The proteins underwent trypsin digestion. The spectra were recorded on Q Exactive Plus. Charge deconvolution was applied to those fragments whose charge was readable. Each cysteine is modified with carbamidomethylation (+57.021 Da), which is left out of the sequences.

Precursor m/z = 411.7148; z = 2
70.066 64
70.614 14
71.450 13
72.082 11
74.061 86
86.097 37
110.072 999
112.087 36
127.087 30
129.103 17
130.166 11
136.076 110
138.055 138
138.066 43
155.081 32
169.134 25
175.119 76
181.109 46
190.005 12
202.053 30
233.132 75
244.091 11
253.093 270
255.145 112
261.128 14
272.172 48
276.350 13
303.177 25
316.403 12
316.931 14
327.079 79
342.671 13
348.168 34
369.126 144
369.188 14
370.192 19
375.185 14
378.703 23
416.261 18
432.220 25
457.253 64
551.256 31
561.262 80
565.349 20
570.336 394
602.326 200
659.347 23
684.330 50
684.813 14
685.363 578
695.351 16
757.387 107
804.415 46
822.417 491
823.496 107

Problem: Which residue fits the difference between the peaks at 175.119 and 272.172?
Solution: Taking the difference yields 97.053, in agreement with proline (P), residue mass 97.053.

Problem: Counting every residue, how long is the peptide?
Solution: 7 residues long.

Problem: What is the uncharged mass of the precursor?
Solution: A neutral mass of 821.415 Da follows from (m/z − 1.00728) × 2.

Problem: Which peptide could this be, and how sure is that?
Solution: HDLANPR
Match confidence: firm, 99%

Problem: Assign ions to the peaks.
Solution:
70.066: immonium P
86.097: immonium L/I
110.072: immonium H
112.087: immonium R-NH3
175.119: y(1)
253.093: b(2)
255.145: y(2)-NH3
272.172: y(2)
348.168: b(3)-H2O
369.188: y(3)-NH3
457.253: y(4)
551.256: b(5)
570.336: y(5)
685.363: y(6)
822.417: precursor

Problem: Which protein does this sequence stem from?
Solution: Mannitol dehydrogenase (por, A0A080VBN8), residues 154 to 160 (other genes whose proteins hold it: 5).